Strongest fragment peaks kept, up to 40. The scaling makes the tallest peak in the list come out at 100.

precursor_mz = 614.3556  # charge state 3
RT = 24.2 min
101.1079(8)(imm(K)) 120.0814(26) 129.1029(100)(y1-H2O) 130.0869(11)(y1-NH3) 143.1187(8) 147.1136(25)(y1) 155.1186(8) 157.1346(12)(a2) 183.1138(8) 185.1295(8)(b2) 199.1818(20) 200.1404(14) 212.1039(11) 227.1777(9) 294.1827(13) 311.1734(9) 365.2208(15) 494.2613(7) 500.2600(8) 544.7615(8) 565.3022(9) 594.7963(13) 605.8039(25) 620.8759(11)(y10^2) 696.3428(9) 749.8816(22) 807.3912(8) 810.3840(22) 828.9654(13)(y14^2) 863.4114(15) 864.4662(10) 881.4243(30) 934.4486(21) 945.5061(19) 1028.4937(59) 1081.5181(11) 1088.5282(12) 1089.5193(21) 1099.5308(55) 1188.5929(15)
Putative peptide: LADAVMPHLKVDYIKK
Estimated probability: 0.90
Mods: none | Elemental formula: C85H141N21O22S | Mass error: +9.2 ppm | Matched intensity: 26% | Bonds covered: 3 of 15 | Protein match: Lon protease (lon, A0A4P6HRY7) | Residues whose order the peaks leave open: L1-A2, D3-M6, P7-K15
Probable second peptide in the scan: KAFANMAEAFK (2+, m/z 614.32): b2 at 200.1404, y2 at 294.1827, y3 at 365.2208, y4 at 494.2613, y5 at 565.3022, y6 at 696.3428, y7 at 810.3840, b8 at 863.4114, y8 at 881.4243, b9 at 934.4486, y9 at 1028.4937, b10 at 1081.5181, y10 at 1099.5308

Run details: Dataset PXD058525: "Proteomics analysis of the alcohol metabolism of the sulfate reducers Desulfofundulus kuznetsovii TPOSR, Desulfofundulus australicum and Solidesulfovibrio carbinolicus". The sample: material: cells; genotype: wild type; treatment: electron donor: methanol; dose: 20 mM; medium: sulfate basal medium with cobalt and vitamin B12; time: mid-exponential phase. Digested with trypsin. Instrument: Orbitrap Exploris 480; fragmentation: HCD.